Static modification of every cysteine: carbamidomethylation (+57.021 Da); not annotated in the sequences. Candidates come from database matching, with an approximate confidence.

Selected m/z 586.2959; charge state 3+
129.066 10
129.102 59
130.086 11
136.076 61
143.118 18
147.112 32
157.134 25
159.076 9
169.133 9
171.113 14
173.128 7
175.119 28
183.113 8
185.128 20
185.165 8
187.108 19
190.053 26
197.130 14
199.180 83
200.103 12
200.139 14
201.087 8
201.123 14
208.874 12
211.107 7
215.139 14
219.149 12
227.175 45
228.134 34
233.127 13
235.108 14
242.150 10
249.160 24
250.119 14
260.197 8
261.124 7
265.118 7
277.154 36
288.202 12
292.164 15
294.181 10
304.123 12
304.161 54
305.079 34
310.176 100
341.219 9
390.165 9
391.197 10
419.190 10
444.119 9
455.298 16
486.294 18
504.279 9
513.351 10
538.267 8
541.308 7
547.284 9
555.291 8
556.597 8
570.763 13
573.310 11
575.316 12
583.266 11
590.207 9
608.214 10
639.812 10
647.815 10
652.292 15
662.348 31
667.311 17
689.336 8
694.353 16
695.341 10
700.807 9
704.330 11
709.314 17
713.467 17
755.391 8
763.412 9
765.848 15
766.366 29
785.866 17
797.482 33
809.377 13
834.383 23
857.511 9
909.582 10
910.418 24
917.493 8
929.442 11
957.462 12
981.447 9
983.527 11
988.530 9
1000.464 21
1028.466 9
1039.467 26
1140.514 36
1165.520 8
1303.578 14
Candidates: {"LLLNYTETDFKDER": 0.99}
Modifications: none; Intensity explained: 29%; Backbone bonds with an ion: 12 of 13; Protein match: GST N-terminal domain-containing protein (PMEA_00024158, A0AAU9XK25); Neutral mass: 1755.866 Da; Order not fixed by the main ion series: none
Fragment annotation: 175.12 is y1; 304.16 is y2; 419.19 is y3; 547.28 is y4; 694.35 is y5; 809.38 is y6; 910.42 is y7; 1039.47 is y8; 1140.51 is y9; 570.76 is y9^2; 1303.58 is y10; 652.29 is y10^2; 709.31 is y11^2; 227.18 is b2; 700.81 is y11-17^2; 199.18 is a2; 341.22 is internal-LLN; 391.20 is internal-LNY; 504.28 is internal-LLNY; 136.08 is immonium Y

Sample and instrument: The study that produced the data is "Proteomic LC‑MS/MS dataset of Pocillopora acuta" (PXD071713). The sample comes from Pocillopora acuta. Experimental condition: material: whole larvae (pool of 10); time: stage 4 settler. For digestion, trypsin was used. Instrument used: Q Exactive HF. Fragmentation used: HCD.